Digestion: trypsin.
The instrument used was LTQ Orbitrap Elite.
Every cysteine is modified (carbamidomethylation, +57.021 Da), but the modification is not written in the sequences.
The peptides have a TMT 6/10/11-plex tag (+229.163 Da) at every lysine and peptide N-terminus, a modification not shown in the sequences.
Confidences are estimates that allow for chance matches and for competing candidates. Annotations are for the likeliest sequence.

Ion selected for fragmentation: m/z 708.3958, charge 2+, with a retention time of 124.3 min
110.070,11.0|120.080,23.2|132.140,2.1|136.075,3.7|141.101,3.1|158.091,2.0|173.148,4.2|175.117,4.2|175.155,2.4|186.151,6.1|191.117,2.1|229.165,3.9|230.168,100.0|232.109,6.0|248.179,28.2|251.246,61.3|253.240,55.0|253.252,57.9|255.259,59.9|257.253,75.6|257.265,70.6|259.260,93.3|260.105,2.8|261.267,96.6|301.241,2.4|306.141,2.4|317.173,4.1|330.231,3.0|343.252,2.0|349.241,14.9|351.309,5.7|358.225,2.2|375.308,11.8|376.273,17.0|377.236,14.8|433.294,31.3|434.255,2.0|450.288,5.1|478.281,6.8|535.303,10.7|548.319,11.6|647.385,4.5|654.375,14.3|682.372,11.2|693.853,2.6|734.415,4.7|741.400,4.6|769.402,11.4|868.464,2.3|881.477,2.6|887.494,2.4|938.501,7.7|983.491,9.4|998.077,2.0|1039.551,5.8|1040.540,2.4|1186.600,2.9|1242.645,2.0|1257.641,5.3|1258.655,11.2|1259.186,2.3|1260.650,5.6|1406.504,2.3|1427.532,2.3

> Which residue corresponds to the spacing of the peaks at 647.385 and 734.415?
Taking the difference yields 87.030, in agreement with serine (S), residue mass 87.032.

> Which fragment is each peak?
imm. F: 120.080
whole tag: 230.168
a1: 349.241
y1: 376.273
b1: 377.236
y2: 433.294
a2: 450.288
b2: 478.281
b3: 535.303
y3: 548.319
y4: 647.385
a4: 654.375
b4: 682.372
y5: 734.415
b5: 769.402
b6: 868.464
y6: 881.477
y7: 938.501
b7: 983.491
y8: 1039.551

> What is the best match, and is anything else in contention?
FTGFSVN[Deamidated]GK
Certainty: confident, 99%

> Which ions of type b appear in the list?
b1, b2, b3, b4, b5, b6 and b7.

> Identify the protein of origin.
Uncharacterized protein (MGAL_10B093466, A0A8B6BXC1), residues 117 to 125.

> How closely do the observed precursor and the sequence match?
Calculated m/z 708.4004 implies an error of -6.5 ppm.